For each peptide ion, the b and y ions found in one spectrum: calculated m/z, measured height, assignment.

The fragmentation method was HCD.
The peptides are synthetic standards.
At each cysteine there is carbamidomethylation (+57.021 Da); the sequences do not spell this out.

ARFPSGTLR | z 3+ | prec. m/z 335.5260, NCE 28
175.119	17	y1
188.111	1	b3^2+
195.129	3	y3^2+
228.146	38	b2
236.637	1	b4^2+
280.153	2	b5^2+
288.203	23	y2
315.682	2	y6^2+
375.214	100	b3
389.251	17	y3
446.272	54	y4
467.267	2	y8^2+
533.304	29	y5
559.299	4	b5
616.320	5	b6

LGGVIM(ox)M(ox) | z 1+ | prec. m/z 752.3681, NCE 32
166.053	48	y1
171.113	12	b2
228.134	39	b3
327.203	36	b4
426.173	100	y3
525.241	7	y4
582.263	16	y5
587.322	10	b6

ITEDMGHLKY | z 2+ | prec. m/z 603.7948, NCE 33
182.081	40	y1
215.139	59	b2
309.174	1	y5^2+
310.176	33	y2
374.694	4	y6^2+
423.260	14	y3
432.208	5	y7^2+
459.209	10	b4
496.729	8	y8^2+
547.253	35	y9^2+
560.319	16	y4
617.341	29	y5
647.271	2	b6
748.381	44	y6
784.329	55	b7
863.408	61	y7
897.413	6	b8
992.451	86	y8
1025.508	3	b9
1093.498	100	y9

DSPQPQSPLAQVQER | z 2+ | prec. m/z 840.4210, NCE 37
175.119	10	y1
203.066	2	b2
300.119	2	b3
304.162	4	y2
428.178	5	b4
432.220	8	y3
470.764	5	y8^2+
514.280	2	y9^2+
531.289	9	y4
626.836	7	y11^2+
659.347	10	y5
730.384	16	y6
843.468	6	y7
940.521	63	y8
1027.553	47	y9
1155.612	8	y10
1252.664	100	y11
1380.723	2	y12

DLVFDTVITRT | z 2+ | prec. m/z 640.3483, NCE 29
229.118	100	b2
276.167	5	y2
328.187	35	b3
377.214	11	y3
475.255	2	b4
490.298	22	y4
589.367	11	y5
690.414	21	y6
805.441	31	y7
952.510	67	y8
1051.578	13	y9

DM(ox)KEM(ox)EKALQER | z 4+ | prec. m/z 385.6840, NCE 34
175.119	74	y1
216.614	1	y3^2+
263.070	6	b2
273.156	3	y4^2+
304.162	100	y2
372.722	9	y6^2+
426.555	14	y10^3+
432.220	62	y3
437.243	5	y7^2+
475.567	4	y11^3+
498.212	3	b8^2+
510.761	5	y8^2+
520.207	1	b4
545.304	19	y4
575.282	6	y9^2+
616.341	22	y5
744.436	3	y6

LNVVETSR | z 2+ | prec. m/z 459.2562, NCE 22
175.119	4	y1
228.134	100	b2
262.151	3	y2
296.158	2	y5^2+
327.203	41	b3
345.693	6	y6^2+
363.199	13	y3
402.714	5	y7^2+
426.271	7	b4
492.241	78	y4
555.314	2	b5
591.310	98	y5
690.378	79	y6
804.421	18	y7

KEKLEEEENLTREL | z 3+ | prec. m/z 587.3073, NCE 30
132.102	5	y1
258.145	4	b2
261.145	1	y2
314.687	2	b5^2+
316.192	5	y5^2+
373.214	2	y6^2+
379.208	5	b6^2+
386.240	4	b3
417.246	17	y3
437.735	1	y7^2+
443.729	12	b7^2+
499.324	4	b4
508.251	18	b8^2+
518.293	100	y4
565.272	21	b9^2+
621.814	6	b10^2+
628.366	7	b5
631.377	43	y5
745.420	48	y6
750.389	3	b12^2+
751.888	4	y12^2+
757.409	8	b6
814.910	4	b13^2+
816.410	6	y13^2+
874.463	16	y7
886.452	8	b7
1003.505	4	y8
1015.494	6	b8
1129.537	4	b9
1132.548	1	y9

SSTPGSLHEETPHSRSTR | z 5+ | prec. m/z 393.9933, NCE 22
175.071	17	b2
280.819	2	y7^3+
303.670	2	y5^2+
372.199	3	y6^2+
400.530	1	y10^3+
420.725	14	y7^2+
446.217	15	y11^3+
471.249	10	y8^2+
483.911	4	y12^3+
512.922	9	y13^3+
531.929	73	y14^3+
535.253	1	b15^3+
535.771	16	y9^2+
564.280	100	y15^3+
600.292	25	y10^2+
668.821	7	y11^2+
725.363	2	y12^2+
797.390	2	y14^2+